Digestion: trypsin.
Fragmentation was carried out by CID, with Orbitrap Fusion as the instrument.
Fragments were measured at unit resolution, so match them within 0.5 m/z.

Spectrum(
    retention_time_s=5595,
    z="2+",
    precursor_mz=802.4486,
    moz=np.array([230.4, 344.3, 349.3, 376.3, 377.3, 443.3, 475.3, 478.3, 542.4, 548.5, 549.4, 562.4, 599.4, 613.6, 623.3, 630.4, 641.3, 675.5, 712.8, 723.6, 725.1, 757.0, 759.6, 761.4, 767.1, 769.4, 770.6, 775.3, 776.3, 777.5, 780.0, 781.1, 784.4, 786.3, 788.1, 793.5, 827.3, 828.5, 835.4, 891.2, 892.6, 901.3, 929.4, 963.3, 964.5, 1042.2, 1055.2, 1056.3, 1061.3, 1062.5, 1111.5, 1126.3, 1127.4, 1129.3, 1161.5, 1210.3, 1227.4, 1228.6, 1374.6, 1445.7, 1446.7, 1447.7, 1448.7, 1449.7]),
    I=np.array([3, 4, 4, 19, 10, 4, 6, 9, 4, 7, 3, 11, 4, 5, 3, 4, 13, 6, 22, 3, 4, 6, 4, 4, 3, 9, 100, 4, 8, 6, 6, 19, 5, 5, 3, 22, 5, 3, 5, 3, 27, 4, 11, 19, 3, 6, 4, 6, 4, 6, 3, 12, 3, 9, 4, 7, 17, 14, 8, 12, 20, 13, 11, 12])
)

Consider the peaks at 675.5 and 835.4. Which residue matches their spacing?
A residue mass of 160.0, that of cysteine (C) with carbamidomethylation, matches the observed gap of 159.9.

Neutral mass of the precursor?
1602.883 Da, the result of (m/z minus 1.00728) times 2.

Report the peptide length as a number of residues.
The peptide has 10 residues.

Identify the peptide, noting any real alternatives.
(tmt)-FTYAGC(cam)LSVK(tmt)
Confidence: 99%
Alternatives: nothing close

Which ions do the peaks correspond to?
349.3,a_1+
376.3,y_1+
475.3,y_2+
478.3,b_2+
562.4,y_3+
623.3,b_3-H2O+
641.3,b_3+
675.5,y_4+
769.4,b_5+
793.5,parent-H2O++
835.4,y_5+
892.6,y_6+
929.4,b_6+
963.3,y_7+
964.5,y_7+ isotope
1111.5,b_8-H2O+
1126.3,y_8+
1127.4,y_8+ isotope
1129.3,b_8+
1227.4,y_9+